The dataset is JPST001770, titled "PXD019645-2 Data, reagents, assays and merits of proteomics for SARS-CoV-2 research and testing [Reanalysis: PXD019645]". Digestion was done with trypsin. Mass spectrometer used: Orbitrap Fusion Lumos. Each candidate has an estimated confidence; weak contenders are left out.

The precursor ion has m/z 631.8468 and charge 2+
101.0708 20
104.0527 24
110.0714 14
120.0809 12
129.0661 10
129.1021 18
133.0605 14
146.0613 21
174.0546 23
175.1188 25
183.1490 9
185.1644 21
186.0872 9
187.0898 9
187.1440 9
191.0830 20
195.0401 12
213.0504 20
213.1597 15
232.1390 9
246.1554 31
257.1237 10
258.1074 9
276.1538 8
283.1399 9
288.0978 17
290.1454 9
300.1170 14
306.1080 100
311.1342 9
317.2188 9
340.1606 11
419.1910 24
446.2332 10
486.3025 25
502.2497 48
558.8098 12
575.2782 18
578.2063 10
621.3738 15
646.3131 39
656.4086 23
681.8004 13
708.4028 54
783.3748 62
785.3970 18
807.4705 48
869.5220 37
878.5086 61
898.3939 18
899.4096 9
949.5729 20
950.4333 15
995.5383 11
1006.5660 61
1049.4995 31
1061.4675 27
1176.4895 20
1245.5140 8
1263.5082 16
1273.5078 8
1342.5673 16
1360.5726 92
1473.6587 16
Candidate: AGQGAAVSYLLGR (0.99)
Mods: none | Elemental formula: C55H91N17O17 | Explained intensity: 22% | Bonds covered: 8 of 12 | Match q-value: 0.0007 | Neutral mass: 1261.679 Da
Matched peaks: 101.0708 [a2] | 129.0661 [b2] | 175.1188 [y1] | 232.1390 [y2] | 257.1237 [b3] | 558.8098 [y11-H2O^2+] | 621.3738 [y5] | 708.4028 [y6] | 807.4705 [y7] | 878.5086 [y8] | 1006.5660 [y10]